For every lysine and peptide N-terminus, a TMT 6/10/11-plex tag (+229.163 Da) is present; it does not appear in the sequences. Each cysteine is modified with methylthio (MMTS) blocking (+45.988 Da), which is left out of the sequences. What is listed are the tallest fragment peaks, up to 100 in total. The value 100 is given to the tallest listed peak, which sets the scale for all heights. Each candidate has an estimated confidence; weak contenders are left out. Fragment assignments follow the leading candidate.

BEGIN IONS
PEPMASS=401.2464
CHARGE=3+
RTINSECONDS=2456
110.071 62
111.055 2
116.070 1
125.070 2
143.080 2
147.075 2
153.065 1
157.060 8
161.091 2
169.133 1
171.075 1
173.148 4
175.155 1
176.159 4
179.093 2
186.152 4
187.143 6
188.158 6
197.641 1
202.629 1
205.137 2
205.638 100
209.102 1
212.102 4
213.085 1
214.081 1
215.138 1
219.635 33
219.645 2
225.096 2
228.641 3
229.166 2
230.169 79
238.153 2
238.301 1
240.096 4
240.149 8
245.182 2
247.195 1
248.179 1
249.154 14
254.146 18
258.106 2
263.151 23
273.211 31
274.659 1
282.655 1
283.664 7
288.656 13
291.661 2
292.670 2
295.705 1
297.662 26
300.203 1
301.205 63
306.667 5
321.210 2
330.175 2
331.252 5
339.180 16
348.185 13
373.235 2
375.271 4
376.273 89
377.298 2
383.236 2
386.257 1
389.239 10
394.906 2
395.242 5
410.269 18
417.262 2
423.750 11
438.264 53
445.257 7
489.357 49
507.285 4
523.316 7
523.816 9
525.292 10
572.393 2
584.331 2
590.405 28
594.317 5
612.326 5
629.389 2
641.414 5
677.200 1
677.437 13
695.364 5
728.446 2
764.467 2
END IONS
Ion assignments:
110.07  H immonium
187.14  int(TL-28)
215.14  int(TL)
219.64  b2(2+)
225.10  int(HS)
230.17  intact tag
245.18  y2(2+)
254.15  b3-18(2+)
263.15  b3(2+)
273.21  a1
295.71  y3(2+)
297.66  b4-18(2+)
301.21  b1
306.67  b4(2+)
348.19  b5-18(2+)
376.27  y1
395.24  precursor-18(3+)
410.27  a2
438.26  b2
489.36  y2
507.29  b3-18
525.29  b3
572.39  y3-18
584.33  a4
590.41  y3
594.32  b4-18
612.33  b4
677.44  y4
695.36  b5-18
764.47  y5
Leading candidate: AHSSTLK 0.99
PTMs: only the fixed ones | Calculated monoisotopic mass: 1200.7232 Da | Intensity explained: 67% | Protein match: MICOS complex subunit Mic60 (Immt, Q3KR86) | Precursor neutral mass: 1200.717 Da

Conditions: The study's record names Mus musculus and Rattus norvegicus. Proteolysis: trypsin. Instrument of acquisition: Q Exactive HF.